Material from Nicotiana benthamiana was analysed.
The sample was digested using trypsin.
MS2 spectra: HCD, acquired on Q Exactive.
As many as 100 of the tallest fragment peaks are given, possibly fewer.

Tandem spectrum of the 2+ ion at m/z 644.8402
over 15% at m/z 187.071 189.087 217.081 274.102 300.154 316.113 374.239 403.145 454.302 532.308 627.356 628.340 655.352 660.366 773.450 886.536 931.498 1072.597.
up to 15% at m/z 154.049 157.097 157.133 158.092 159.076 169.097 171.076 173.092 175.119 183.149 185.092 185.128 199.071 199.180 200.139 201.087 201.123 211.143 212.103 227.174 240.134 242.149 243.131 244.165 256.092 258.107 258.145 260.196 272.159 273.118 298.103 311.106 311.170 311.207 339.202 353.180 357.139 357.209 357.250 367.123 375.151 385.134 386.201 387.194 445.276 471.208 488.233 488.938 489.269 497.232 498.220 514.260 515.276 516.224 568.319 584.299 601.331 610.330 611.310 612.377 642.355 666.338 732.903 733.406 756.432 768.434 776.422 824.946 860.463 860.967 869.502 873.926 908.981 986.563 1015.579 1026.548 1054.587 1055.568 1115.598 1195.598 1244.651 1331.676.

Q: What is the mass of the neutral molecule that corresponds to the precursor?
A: A neutral mass of 1287.666 Da follows from (m/z − 1.00728) × 2.

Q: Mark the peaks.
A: 260.196 is y2, 374.239 is y3, 445.276 is y4, 532.308 is y5, 660.366 is y6, 773.450 is y7, 886.536 is y8, 1015.579 is y9, 1072.597 is y10, 217.081 is b2, 274.102 is b3, 403.145 is b4, 516.224 is b5, 357.209 is y3-NH3, 515.276 is y5-NH3, 642.355 is y6-H2O, 869.502 is y8-NH3, 1054.587 is y10-H2O, 1055.568 is y10-NH3, 199.071 is b2-H2O, 256.092 is b3-H2O, 385.134 is b4-H2O, 498.220 is b5-H2O, 189.087 is a2, 375.151 is a4, 488.233 is a5, 159.076 is internal-SA, 187.071 is internal-EG, 199.180 is internal-IL-CO, 227.174 is internal-IL, 242.149 is internal-LQ, 243.131 is internal-EI, 273.118 is internal-SAN, 298.103 is internal-EGE-H2O, 300.154 is internal-GEI, 316.113 is internal-EGE, 386.201 is internal-SANL

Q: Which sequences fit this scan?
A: SEGEILQSANLK (confidence 99%)

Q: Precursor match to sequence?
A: m/z calculated: 644.8408. Resulting error: -0.9 ppm.